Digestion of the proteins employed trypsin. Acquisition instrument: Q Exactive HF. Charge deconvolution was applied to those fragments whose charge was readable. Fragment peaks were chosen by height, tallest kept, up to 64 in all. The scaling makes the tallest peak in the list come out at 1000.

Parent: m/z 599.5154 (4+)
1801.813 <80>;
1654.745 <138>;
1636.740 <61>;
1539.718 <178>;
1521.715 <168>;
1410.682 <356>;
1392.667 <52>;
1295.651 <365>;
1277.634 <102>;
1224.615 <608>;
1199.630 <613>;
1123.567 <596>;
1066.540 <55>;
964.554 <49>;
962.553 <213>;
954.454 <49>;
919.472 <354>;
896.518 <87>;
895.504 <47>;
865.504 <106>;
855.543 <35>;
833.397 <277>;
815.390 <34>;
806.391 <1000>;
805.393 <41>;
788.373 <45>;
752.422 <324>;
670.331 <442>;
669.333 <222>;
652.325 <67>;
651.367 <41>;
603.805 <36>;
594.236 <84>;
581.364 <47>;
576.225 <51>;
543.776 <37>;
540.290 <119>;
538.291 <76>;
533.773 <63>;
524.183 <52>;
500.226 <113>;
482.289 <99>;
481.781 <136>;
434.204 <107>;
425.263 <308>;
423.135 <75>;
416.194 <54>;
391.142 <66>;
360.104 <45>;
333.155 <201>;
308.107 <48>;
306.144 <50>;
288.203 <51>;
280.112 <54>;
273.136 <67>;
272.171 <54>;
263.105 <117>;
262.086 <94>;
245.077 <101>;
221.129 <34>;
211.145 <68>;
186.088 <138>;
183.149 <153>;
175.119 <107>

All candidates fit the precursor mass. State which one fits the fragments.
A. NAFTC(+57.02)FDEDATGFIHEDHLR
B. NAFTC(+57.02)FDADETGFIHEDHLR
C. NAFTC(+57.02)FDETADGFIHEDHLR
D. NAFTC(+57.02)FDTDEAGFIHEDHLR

NAFTC(+57.02)FDEDATGFIHEDHLR, candidate A. Ion matches (b and y): 20 for A, 18 for B, 18 for C and 17 for D.

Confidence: secure, 99%
Peak annotations: y6 = 806.391, y10 = 1224.615, y9 = 1123.567, y11 = 1295.651, y12 = 1410.682, y7 = 919.472, y3 = 425.263, y5 = 669.333, b3 = 333.155, y13 = 1539.718, y13-H2O = 1521.715, b2 = 186.088, y14 = 1654.745, y4 = 540.290, int FD = 263.105, y1 = 175.119, b4 = 434.204, y11-H2O = 1277.634, int DE = 245.077, int TC(+57.02) = 262.086, b5 = 594.236, y15 = 1801.813, int C(+57.02)FD = 423.135, y8++ = 533.773, y14-H2O = 1636.740, y8 = 1066.540, b4-H2O = 416.194, int C(+57.02)F-CO = 280.112, int TC(+57.02)FD = 524.183, y12-H2O = 1392.667, b5-H2O = 576.225, y2 = 288.203, int TGF = 306.144, int C(+57.02)F = 308.107, y6-H2O = 788.373, int DED = 360.104, y10-H2O++ = 603.805